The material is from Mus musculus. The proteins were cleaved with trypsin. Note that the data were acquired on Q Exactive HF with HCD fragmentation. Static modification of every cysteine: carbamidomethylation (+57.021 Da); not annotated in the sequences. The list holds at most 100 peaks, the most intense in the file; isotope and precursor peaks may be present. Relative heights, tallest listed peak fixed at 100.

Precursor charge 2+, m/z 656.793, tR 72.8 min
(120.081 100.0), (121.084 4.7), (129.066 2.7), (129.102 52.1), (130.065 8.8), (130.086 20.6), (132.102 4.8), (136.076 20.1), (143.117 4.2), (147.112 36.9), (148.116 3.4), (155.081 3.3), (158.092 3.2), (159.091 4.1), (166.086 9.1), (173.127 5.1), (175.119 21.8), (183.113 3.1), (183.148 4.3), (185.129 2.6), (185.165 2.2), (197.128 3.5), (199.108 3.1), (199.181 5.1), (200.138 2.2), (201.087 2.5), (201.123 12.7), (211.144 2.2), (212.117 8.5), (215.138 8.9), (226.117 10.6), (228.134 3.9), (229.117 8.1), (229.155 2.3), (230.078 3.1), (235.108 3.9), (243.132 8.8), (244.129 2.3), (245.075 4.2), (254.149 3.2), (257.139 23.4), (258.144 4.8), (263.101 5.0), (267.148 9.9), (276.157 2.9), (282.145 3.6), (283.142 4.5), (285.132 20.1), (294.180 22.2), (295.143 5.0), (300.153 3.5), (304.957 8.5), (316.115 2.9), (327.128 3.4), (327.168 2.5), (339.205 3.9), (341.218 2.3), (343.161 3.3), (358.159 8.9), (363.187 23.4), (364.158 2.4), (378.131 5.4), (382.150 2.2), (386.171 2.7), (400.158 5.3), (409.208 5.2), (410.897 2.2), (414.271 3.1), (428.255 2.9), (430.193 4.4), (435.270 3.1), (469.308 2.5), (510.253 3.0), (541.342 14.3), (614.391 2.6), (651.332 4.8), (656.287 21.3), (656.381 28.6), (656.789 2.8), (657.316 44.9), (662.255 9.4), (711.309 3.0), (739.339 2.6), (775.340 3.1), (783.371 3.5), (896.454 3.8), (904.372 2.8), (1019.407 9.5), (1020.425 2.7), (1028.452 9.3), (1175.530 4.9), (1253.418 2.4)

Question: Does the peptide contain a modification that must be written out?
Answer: No, none.

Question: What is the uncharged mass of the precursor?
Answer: The m/z less the proton mass (1.00728), all multiplied by 2, is 1311.571 Da.

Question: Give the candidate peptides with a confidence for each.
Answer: HFDFDLEDFK
Probability correct: 99%

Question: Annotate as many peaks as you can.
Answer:
120.081 → imm(F)
121.084 → imm(F) 13C
129.102 → y1-H2O
130.086 → y1-NH3
147.112 → y1
148.116 → y1 13C
201.123 → internal DL-CO
215.138 → internal LE-CO
229.117 → internal DL
235.108 → internal FD-CO
243.132 → internal LE
245.075 → internal ED
257.139 → a2
258.144 → a2 13C
263.101 → internal FD
285.132 → b2
294.180 → y2
358.159 → internal DLE
378.131 → internal DFD
382.150 → b3-H2O
400.158 → b3
409.208 → y3
651.332 → y5
656.789 → p²⁺
662.255 → b5
775.340 → b6
904.372 → b7
1019.407 → b8
1028.452 → y8
1175.530 → y9

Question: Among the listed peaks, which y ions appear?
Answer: y1, y2, y3, y5, y8 and y9.